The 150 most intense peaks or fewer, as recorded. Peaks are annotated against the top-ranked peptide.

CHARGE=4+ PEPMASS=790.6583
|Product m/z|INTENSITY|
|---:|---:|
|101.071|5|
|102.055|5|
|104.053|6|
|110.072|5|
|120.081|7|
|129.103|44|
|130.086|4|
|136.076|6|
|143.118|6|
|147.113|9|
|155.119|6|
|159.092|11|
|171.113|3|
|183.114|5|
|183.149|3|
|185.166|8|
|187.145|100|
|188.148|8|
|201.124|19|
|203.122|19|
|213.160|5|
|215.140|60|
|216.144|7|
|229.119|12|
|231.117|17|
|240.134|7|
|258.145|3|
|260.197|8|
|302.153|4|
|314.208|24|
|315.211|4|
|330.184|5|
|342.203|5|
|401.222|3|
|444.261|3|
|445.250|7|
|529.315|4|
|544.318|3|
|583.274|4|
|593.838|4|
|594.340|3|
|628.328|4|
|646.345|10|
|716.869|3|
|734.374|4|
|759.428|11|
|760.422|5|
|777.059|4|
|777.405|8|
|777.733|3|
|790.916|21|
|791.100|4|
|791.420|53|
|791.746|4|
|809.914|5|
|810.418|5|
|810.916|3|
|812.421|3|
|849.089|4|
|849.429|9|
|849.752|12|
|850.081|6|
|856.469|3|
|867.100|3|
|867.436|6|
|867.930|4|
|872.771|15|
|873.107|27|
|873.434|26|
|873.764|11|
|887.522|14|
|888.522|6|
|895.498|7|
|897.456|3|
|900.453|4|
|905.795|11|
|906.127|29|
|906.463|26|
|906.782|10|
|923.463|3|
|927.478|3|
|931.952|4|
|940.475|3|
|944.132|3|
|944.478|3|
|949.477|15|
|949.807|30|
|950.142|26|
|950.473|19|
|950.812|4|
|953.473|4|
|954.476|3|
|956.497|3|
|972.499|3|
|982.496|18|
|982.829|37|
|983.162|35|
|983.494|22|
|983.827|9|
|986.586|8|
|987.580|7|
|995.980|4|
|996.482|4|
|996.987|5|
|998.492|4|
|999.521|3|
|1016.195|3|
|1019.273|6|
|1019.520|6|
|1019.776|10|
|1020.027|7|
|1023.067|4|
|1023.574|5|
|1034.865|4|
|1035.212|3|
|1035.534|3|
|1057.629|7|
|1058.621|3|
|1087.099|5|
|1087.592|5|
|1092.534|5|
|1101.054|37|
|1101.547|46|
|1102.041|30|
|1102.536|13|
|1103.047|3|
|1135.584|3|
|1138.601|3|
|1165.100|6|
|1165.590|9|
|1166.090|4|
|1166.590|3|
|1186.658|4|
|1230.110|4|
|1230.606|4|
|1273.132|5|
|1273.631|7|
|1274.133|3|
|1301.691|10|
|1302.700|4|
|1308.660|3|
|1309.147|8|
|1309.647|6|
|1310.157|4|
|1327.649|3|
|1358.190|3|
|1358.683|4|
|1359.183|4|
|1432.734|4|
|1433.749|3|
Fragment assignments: y(1) = 147.113, y(2) = 260.197, y(5) = 646.345, y(6) = 759.428, y(7) = 887.522, y(7)(2+) = 444.261, y(8) = 986.586, y(9) = 1057.629, y(9)(2+) = 529.315, y(10) = 1186.658, y(10)(2+) = 593.838, y(11) = 1301.691, y(12) = 1432.734, y(12)(2+) = 716.869, y(13)(2+) = 809.914, y(16)(2+) = 995.980, y(18)(2+) = 1101.054, y(18)(3+) = 734.374, y(19)(2+) = 1165.100, y(19)(3+) = 777.059, y(21)(2+) = 1273.132, y(21)(3+) = 849.089, y(22)(2+) = 1308.660, y(22)(3+) = 872.771, y(23)(2+) = 1358.190, y(23)(3+) = 905.795, y(24)(3+) = 949.477, y(25)(3+) = 982.496, b(2) = 215.140, b(3) = 314.208, b(4) = 445.250, b(5) = 544.318, y(1)-18 = 129.103, y(1)-17 = 130.086, y(5)-18 = 628.328, y(18)-17(2+) = 1092.534, a(2) = 187.145, internal VA-28 = 143.118, internal VA = 171.113, internal IV-28 = 185.166, internal VM-28 = 203.122, internal IV = 213.160, internal VM = 231.117, internal EK-18 = 240.134, internal EK = 258.145, internal MVA = 302.153, internal VMV = 330.184, internal VMVA = 401.222, internal PIEQD = 583.274, imm(Q) = 101.071, imm(E) = 102.055, imm(M) = 104.053, imm(W) = 159.092, a(2) 13C = 188.148, b(2) 13C = 216.144, b(3) 13C = 315.211, y(10)(2+) 13C = 594.340, y(13)(2+) 13C = 810.418, y(13)(2+) 13C2 = 810.916, y(21)(3+) 13C = 849.429, y(22)(3+) 13C = 873.107, y(22)(3+) 13C2 = 873.434, y(22)(3+) 13C3 = 873.764, y(7) 13C = 888.522, y(23)(3+) 13C = 906.127, y(23)(3+) 13C2 = 906.463, y(24)(3+) 13C = 949.807, y(24)(3+) 13C2 = 950.142, y(24)(3+) 13C3 = 950.473, y(25)(3+) 13C = 982.829, y(25)(3+) 13C2 = 983.162, y(25)(3+) 13C3 = 983.494, y(16)(2+) 13C = 996.482, y(16)(2+) 13C2 = 996.987, y(18)(2+) 13C = 1101.547, y(18)(2+) 13C2 = 1102.041, y(18)(2+) 13C3 = 1102.536, y(21)(2+) 13C = 1273.631, y(21)(2+) 13C2 = 1274.133, y(11) 13C = 1302.700, y(23)(2+) 13C = 1358.683, y(23)(2+) 13C2 = 1359.183, y(12) 13C = 1433.749
Match: TIVMVASEKPIEQDWMDEAVKLQEELK [near certain]
Formula: C139H227N33O46S2
Theoretical neutral mass: 3158.5879 Da
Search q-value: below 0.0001
Source protein: Methanogenesis marker protein 17 (MMP0656, Q6LZH2)
Position in protein: 154-180
Protein's organism: Methanococcus maripaludis
Neutral mass: 3158.604 Da
Stretches of unproven order: T1-I2, S7-E8, P10-I11, E12-D14, Q23-E25

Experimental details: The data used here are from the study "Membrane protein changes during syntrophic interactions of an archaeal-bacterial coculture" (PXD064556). Species listed for the study: Nitratidesulfovibrio vulgaris str. Hildenborough and Methanococcus maripaludis S2. Sample conditions: treatment: monoculture; material: whole cells; medium: CCMA medium, anaerobic, 37 °C; time: stationary phase. Proteins were proteolysed with trypsin. Data were collected with HCD fragmentation on Orbitrap Exploris 480.